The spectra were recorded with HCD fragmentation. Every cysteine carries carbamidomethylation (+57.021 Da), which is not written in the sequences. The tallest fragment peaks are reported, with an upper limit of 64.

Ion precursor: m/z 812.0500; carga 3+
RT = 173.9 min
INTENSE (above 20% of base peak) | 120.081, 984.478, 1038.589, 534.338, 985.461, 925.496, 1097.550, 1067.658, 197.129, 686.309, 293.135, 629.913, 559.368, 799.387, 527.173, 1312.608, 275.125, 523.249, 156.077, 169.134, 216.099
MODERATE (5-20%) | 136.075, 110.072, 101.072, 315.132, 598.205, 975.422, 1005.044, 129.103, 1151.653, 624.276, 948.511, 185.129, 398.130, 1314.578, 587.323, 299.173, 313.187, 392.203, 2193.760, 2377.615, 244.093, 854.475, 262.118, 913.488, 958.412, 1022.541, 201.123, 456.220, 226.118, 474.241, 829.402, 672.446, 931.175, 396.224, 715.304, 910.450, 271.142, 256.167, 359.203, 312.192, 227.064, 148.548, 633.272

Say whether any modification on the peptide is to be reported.
No modification to report.

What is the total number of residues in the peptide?
The peptide has 22 residues.

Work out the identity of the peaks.
y1 156.077
y2 293.135
y3 392.203
y4 523.249
y5 686.309
y6 799.387
y8 984.478
y9 1097.550
y16(2+) 910.450
b2 244.093
b10 975.422
y2-H2O 275.125
b2-NH3 227.064
b4-NH3 398.130
b5-NH3 527.173
b6-NH3 598.205
a1 101.072
a2 216.099
int(GGF) 262.118
int(QIG) 299.173
int(NEA) 315.132
H immonium 110.072
F immonium 120.081
Y immonium 136.075

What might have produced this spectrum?
QDGNEAVGGFFSQIGQLYMVHH 0.99

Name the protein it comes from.
Protein NipSnap homolog 2 (NIPSNAP2, O75323), residues 214 to 235.

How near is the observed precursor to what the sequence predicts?
The calculated value is m/z 812.0463, and the resulting error is +4.5 ppm.

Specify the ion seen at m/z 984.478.
Ion: y8. m/z: 984.478. Corresponds to the last 8 residues (GQLYMVHH), charge 1+.

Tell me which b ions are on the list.
b2 and b10.